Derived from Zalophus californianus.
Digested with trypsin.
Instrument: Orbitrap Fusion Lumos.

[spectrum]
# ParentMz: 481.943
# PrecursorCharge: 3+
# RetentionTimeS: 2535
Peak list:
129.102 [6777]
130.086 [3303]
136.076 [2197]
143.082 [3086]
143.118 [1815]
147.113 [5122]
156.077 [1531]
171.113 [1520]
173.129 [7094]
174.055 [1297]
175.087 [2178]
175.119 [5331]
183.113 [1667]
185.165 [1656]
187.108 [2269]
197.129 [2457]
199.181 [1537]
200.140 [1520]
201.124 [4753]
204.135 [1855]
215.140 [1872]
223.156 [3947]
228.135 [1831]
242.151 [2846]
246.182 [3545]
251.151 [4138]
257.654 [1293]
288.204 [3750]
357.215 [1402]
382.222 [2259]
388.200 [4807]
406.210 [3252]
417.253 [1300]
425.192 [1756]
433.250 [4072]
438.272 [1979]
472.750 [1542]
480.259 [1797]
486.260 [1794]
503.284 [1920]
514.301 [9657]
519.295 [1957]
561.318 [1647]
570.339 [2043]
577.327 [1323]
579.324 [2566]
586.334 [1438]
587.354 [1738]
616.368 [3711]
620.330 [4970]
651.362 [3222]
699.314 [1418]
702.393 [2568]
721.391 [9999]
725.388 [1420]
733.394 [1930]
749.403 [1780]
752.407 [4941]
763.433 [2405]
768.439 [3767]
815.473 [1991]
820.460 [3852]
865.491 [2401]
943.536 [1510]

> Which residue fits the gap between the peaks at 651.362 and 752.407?
Gap of 101.045 observed, consistent with residue mass 101.048 for threonine (T).

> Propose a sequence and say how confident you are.
HLLNTITHPEIR 0.99

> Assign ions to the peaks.
y1 = 175.119, y2 = 288.204, y3 = 417.253, y4 = 514.301, y4^2 = 257.654, y5 = 651.362, y6 = 752.407, y7 = 865.491, y7^2 = 433.250, b2 = 251.151, b5 = 579.324, b5-H2O = 561.318, a2 = 223.156

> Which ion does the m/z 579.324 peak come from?
m/z 579.324 = b5; the first 5 residues (HLLNT), charge 1+.

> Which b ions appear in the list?
b2 and b5.

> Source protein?
Dephospho-CoA kinase domain-containing protein (DCAKD, A0A6J2AWA2), residues 81 to 92.

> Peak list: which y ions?
y1, y2, y3, y4, y5, y6 and y7.